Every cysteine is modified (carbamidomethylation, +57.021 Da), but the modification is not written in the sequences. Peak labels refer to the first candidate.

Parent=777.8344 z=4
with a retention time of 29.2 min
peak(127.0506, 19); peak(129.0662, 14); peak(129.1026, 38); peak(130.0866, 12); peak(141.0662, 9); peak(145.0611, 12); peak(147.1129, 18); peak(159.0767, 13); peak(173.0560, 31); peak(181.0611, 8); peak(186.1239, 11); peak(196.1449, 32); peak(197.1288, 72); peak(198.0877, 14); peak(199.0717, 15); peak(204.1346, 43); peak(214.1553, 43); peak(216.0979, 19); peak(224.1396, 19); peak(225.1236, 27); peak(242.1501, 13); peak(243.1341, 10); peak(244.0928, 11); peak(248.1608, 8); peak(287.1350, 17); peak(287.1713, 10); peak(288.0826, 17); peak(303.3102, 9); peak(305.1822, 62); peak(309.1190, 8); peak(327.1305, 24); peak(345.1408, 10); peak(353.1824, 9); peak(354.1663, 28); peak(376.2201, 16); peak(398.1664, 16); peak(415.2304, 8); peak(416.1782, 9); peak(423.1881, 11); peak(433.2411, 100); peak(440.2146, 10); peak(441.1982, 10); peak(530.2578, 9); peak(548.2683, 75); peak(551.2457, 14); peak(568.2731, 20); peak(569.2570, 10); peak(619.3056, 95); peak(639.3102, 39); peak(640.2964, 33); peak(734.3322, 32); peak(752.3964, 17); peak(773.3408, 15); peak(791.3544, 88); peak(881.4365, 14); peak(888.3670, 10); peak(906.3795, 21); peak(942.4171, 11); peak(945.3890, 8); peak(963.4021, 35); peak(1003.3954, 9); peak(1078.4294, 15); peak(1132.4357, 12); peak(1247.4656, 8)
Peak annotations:
* 129.0662 = internal GA
* 129.1026 = y1-H2O
* 130.0866 = y1-NH3
* 141.0662 = internal TG-H2O
* 145.0611 = internal DG-CO
* 147.1129 = y1
* 159.0767 = internal TG
* 173.0560 = internal DG
* 186.1239 = y2-H2O
* 198.0877 = internal SQ-H2O
* 204.1346 = y2
* 214.1553 = a2
* 216.0979 = internal SQ
* 224.1396 = b2-H2O
* 225.1236 = b2-NH3
* 242.1501 = b2
* 243.1341 = internal LE
* 244.0928 = internal GDA
* 287.1350 = internal SQA
* 287.1713 = y3-H2O
* 288.0826 = internal DGD
* 305.1822 = y3
* 327.1305 = internal ESQ-H2O
* 345.1408 = internal ESQ
* 353.1824 = b3-H2O
* 354.1663 = b3-NH3
* 376.2201 = y4
* 415.2304 = y5-H2O
* 416.1782 = internal ESQA
* 433.2411 = y5
* 440.2146 = b4-H2O
* 441.1982 = b4-NH3
* 530.2578 = y6-H2O
* 548.2683 = y6
* 568.2731 = b5-H2O
* 569.2570 = b5-NH3
* 619.3056 = y7
* 639.3102 = b6-H2O
* 640.2964 = b6-NH3
* 734.3322 = y8
* 752.3964 = b7-H2O
* 791.3544 = y9
* 881.4365 = b8-H2O
* 888.3670 = y10-H2O
* 906.3795 = y10
* 942.4171 = b16-H2O++
* 945.3890 = y11-H2O
* 963.4021 = y11
* 1078.4294 = y12
Peptide: QLESQALEEKERDDDDEDGDGDADGATGK
ID confidence: 90%
Runners-up: none
Chemical formula: C121H190N36O60; Calculated monoisotopic mass: 3107.2923 Da; Error: +5.2 ppm; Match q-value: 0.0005; From protein: Methionine aminopeptidase 2 (Metap2, O08663)

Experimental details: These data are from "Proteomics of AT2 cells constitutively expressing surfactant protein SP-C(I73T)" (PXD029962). Organism of origin: Mus musculus. Recorded for this sample: strain: C57BL/6J; material: isolated lung alveolar type 2 cells; genotype: Sftpc I73T knock-in (I73T/CreERT). Digestion of the proteins employed trypsin. MS2 spectra: HCD, acquired on Q Exactive HF.